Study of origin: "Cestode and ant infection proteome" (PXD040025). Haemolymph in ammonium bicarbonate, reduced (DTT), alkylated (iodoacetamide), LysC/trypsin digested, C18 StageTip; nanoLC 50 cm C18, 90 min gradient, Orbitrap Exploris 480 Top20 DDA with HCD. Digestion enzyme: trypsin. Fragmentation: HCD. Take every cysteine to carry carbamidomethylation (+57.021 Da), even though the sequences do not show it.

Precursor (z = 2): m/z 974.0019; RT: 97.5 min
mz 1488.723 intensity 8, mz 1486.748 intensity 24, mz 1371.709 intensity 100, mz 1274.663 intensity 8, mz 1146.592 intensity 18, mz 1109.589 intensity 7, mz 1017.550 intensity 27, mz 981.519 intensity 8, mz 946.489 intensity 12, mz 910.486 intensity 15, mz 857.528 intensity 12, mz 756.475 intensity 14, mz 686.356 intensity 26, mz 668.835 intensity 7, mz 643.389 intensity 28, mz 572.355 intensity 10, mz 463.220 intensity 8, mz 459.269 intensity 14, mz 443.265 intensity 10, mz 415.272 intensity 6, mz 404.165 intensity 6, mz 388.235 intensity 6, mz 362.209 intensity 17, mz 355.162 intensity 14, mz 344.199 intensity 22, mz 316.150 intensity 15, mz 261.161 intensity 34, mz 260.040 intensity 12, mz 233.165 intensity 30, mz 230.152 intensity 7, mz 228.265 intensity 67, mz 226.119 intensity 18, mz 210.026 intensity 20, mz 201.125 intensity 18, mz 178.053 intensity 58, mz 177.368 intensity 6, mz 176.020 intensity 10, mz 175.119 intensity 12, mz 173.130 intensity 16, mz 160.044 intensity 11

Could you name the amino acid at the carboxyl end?
Arginine, R.

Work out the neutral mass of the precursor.
The calculation (m/z − 1.00728) × 2 returns 1945.989 Da.

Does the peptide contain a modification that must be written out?
Modifications to report: none.

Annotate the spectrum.
internal TV-CO 173.130
y1+ 175.119
internal TV 201.125
internal PQ 226.119
a2+ 233.165
b2+ 261.161
internal TVD 316.150
b3-H2O+ 344.199
internal PQE 355.162
b3+ 362.209
y3+ 388.235
b4-H2O+ 443.265
y4+ 459.269
internal FTVD 463.220
y5+ 572.355
y6+ 643.389
y12++ 686.356
y7+ 756.475
y8+ 857.528
y9+ 1017.550
y10+ 1146.592
y11+ 1274.663
y12+ 1371.709
y13+ 1486.748
b13+ 1488.723

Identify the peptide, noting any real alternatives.
- LFTVDPQECTIALANVR: 0.99

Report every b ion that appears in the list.
b2, b3 and b13.

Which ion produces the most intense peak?
m/z: 1371.709 | Ion: y12+ | Description: the last 12 residues (PQECTIALANVR), charge 1+

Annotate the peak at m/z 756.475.
m/z 756.475 is due to y7+, that is, the last 7 residues (IALANVR), charge 1+.

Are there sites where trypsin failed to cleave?
None present.